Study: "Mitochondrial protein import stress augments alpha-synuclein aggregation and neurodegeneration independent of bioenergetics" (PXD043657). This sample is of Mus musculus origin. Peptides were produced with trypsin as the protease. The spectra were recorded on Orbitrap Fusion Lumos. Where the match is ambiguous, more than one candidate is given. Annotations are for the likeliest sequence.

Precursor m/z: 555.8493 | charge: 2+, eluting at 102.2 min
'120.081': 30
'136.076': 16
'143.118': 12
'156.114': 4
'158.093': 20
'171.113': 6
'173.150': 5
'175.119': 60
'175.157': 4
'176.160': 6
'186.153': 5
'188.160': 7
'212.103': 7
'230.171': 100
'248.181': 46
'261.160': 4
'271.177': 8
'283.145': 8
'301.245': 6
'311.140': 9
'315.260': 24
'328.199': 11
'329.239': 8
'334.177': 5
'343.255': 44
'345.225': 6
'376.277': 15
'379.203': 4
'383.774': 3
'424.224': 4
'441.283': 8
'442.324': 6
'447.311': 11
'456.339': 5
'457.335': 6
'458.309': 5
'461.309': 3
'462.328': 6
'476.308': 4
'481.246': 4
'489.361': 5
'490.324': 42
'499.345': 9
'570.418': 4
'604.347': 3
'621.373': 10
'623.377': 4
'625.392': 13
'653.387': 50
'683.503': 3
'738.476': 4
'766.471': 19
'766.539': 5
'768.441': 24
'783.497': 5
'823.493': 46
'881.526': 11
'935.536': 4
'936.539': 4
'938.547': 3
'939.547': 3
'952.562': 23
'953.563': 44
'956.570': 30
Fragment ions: imm(F) at 120.08, imm(Y) at 136.08, internal-IG-CO at 143.12, y1-NH3 at 158.09, internal-IG at 171.11, y1 at 175.12, whole tag at 230.17, y2-NH3 at 271.18, internal-FY-CO at 283.15, internal-FY at 311.14, a1 at 315.26, y3-NH3 at 328.20, internal-YIG at 334.18, b1 at 343.26, y3 at 345.23, internal-FYI at 424.22, y4-NH3 at 441.28, y4 at 458.31, a2 at 462.33, internal-FYIG at 481.25, b2 at 490.32, y5-NH3 at 604.35, y5 at 621.37, a3 at 625.39, b3 at 653.39, a4 at 738.48, b4 at 766.47, y6 at 768.44, b5 at 823.49
Candidate peptides: {"[TMT6plex]-IFYIGLR": "70%", "[TMT6plex]-LFYLGIR": "30%"}